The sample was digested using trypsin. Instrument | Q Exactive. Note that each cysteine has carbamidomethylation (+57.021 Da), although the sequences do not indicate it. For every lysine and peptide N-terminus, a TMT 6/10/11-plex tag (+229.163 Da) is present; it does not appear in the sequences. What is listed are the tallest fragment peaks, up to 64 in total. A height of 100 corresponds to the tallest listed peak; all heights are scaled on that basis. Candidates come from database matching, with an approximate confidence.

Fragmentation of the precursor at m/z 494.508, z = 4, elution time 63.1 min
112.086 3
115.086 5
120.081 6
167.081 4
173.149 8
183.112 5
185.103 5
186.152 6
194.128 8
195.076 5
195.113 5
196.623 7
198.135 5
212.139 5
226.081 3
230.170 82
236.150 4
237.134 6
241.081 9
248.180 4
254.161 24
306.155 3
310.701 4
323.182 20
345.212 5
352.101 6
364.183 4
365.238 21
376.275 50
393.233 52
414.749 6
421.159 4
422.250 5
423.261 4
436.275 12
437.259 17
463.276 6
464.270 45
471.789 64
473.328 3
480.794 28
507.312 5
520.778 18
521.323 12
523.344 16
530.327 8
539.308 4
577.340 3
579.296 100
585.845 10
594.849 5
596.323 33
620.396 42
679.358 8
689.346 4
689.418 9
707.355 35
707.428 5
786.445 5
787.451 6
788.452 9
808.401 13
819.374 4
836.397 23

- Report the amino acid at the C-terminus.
  Lysine, written K.

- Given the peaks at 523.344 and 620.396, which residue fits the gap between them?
  The gap comes to 97.052. The residue that fits is proline (P), residue mass 97.053.

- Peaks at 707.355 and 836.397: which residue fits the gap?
  Observed 129.042, residue mass 129.043, matched to glutamate (E).

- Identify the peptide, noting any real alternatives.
  YADQEVPRS(+79.97)PFK
Certainty: confident, 99%

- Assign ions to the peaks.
  imm R-NH3 at 112.086, imm F at 120.081, intact tag at 230.170, int PR at 254.161, y(3)^2 at 310.701, y(4)-H3PO4^2 at 345.212, a(1) at 365.238, y(1) at 376.275, b(1) at 393.233, int PRS(+79.97) at 421.159, y(5)-H3PO4^2 at 423.261, a(2) at 436.275, b(2) at 464.270, y(6)-H3PO4^2 at 471.789, y(6)^2 at 520.778, y(7)-H3PO4^2 at 521.323, y(2) at 523.344, b(3) at 579.296, y(8)-H3PO4^2 at 585.845, y(3) at 620.396, a(4) at 679.358, b(4)-H2O at 689.346, y(4)-H3PO4 at 689.418, b(4) at 707.355, a(5) at 808.401, b(5)-NH3 at 819.374, b(5) at 836.397

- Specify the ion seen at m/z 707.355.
  You are looking at b(4) at m/z 707.355, which corresponds to the first 4 residues (YADQ), charge 1+.

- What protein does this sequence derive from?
  Filamin-C (FLNC, Q14315), residues 1519 to 1530.

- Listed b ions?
  b1, b2, b3, b4 and b5.